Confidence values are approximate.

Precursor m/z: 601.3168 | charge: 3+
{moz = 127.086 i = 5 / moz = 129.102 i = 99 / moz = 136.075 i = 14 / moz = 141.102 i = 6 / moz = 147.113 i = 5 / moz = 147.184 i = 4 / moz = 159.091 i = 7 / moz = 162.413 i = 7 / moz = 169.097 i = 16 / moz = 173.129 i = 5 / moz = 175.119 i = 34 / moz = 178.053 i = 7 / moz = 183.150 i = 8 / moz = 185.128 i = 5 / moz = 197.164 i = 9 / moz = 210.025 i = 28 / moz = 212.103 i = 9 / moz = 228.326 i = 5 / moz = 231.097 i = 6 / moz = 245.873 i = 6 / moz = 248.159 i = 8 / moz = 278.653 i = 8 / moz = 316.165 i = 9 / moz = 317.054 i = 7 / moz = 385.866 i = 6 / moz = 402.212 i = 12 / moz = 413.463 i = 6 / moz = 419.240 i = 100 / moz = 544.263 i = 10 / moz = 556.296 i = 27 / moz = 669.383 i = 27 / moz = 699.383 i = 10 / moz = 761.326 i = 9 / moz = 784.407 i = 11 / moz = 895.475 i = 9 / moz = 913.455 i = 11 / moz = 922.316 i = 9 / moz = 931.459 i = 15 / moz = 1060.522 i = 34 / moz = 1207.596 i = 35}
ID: KIANPAFFEDLHPFR
ID confidence: 99%
Mods: none; Calculated monoisotopic mass: 1800.9311 Da; Explained intensity: 53%; Species: Salmo salar; Measured neutral mass: 1800.929 Da
Labelled peaks:
{moz = 127.086 i = 5 label = ? / moz = 129.102 i = 99 label = ? / moz = 136.075 i = 14 label = ? / moz = 141.102 i = 6 label = int. PA-CO / moz = 147.113 i = 5 label = ? / moz = 147.184 i = 4 label = ? / moz = 159.091 i = 7 label = ? / moz = 162.413 i = 7 label = ? / moz = 169.097 i = 16 label = int. PA / moz = 173.129 i = 5 label = ? / moz = 175.119 i = 34 label = y1 / moz = 178.053 i = 7 label = ? / moz = 183.150 i = 8 label = ? / moz = 185.128 i = 5 label = int. IA / moz = 197.164 i = 9 label = ? / moz = 210.025 i = 28 label = ? / moz = 212.103 i = 9 label = int. NP / moz = 228.326 i = 5 label = ? / moz = 231.097 i = 6 label = ? / moz = 245.873 i = 6 label = ? / moz = 248.159 i = 8 label = ? / moz = 278.653 i = 8 label = y4^2 / moz = 316.165 i = 9 label = int. PAF / moz = 317.054 i = 7 label = ? / moz = 385.866 i = 6 label = ? / moz = 402.212 i = 12 label = y3-NH3 / moz = 413.463 i = 6 label = ? / moz = 419.240 i = 100 label = y3 / moz = 544.263 i = 10 label = ? / moz = 556.296 i = 27 label = y4 / moz = 669.383 i = 27 label = y5 / moz = 699.383 i = 10 label = ? / moz = 761.326 i = 9 label = ? / moz = 784.407 i = 11 label = y6 / moz = 895.475 i = 9 label = ? / moz = 913.455 i = 11 label = y7 / moz = 922.316 i = 9 label = ? / moz = 931.459 i = 15 label = ? / moz = 1060.522 i = 34 label = y8 / moz = 1207.596 i = 35 label = y9}

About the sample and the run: The sample derives from Salmo salar. Conditions of this sample: material: skin mucus; time: 7 weeks of feeding. Digestion: trypsin. Instrument and fragmentation method: Q Exactive, HCD.